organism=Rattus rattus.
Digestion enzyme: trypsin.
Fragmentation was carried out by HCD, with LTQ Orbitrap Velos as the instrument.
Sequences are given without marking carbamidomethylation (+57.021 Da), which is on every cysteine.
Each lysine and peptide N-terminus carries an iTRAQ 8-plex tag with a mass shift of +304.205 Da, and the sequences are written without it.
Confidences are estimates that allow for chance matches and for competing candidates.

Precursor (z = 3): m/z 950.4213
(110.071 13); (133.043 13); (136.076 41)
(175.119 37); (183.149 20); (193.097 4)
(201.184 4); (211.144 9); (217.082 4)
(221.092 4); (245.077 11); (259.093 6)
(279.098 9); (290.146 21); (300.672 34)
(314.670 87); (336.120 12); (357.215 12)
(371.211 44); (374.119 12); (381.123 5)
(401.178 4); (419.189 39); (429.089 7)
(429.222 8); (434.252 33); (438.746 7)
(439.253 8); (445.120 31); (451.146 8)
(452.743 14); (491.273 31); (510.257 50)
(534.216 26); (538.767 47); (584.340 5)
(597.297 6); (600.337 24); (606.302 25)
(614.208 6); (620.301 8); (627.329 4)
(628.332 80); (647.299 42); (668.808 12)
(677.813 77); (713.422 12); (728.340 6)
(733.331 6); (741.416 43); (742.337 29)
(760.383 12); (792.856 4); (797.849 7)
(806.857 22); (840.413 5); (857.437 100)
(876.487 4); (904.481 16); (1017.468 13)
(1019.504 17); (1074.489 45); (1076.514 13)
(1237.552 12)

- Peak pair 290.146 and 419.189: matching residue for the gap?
  The gap equals 129.043 and corresponds to glutamate (E), which has a residue mass of 129.043.

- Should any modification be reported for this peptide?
  No modifications to list.

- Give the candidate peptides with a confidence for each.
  {"EGHLYDGYDEEYGCPILDEDR": "high"}

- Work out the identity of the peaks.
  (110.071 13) imm. H; (133.043 13) imm. C(cam); (136.076 41) imm. Y
(175.119 37) y(1); (183.149 20) PI-CO internal; (193.097 4) GY-CO internal
(201.184 4) unassigned; (211.144 9) PI internal; (217.082 4) DE-CO internal
(221.092 4) GY internal; (245.077 11) DE internal; (259.093 6) EE internal
(279.098 9) YD internal; (290.146 21) y(2); (300.672 34) unassigned
(314.670 87) b(3) 2+; (336.120 12) YDG internal; (357.215 12) unassigned
(371.211 44) b(4) 2+; (374.119 12) DEE internal; (381.123 5) YGC internal
(401.178 4) y(3)-H2O; (419.189 39) y(3); (429.089 7) unassigned
(429.222 8) y(7) 2+; (434.252 33) b(1); (438.746 7) unassigned
(439.253 8) PILD internal; (445.120 31) unassigned; (451.146 8) DGYD internal
(452.743 14) b(5) 2+; (491.273 31) b(2); (510.257 50) b(6) 2+
(534.216 26) y(4); (538.767 47) b(7) 2+; (584.340 5) unassigned
(597.297 6) unassigned; (600.337 24) a(3); (606.302 25) unassigned
(614.208 6) unassigned; (620.301 8) b(8) 2+; (627.329 4) unassigned
(628.332 80) b(3); (647.299 42) y(5); (668.808 12) b(9)-H2O 2+
(677.813 77) b(9) 2+; (713.422 12) a(4); (728.340 6) unassigned
(733.331 6) b(10)-H2O 2+; (741.416 43) b(4); (742.337 29) b(10) 2+
(760.383 12) y(6); (792.856 4) unassigned; (797.849 7) b(11)-H2O 2+
(806.857 22) b(11) 2+; (840.413 5) y(7)-NH3; (857.437 100) y(7)
(876.487 4) a(5); (904.481 16) b(5); (1017.468 13) y(8)
(1019.504 17) b(6); (1074.489 45) y(9); (1076.514 13) unassigned
(1237.552 12) y(10)

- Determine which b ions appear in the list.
  b1, b2, b3, b4, b5, b6, b7, b8, b9, b10 and b11.

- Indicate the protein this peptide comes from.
  Adenylate kinase isoenzyme 6 (Ak6, Q5EB68, Rattus norvegicus), residues 40 to 60.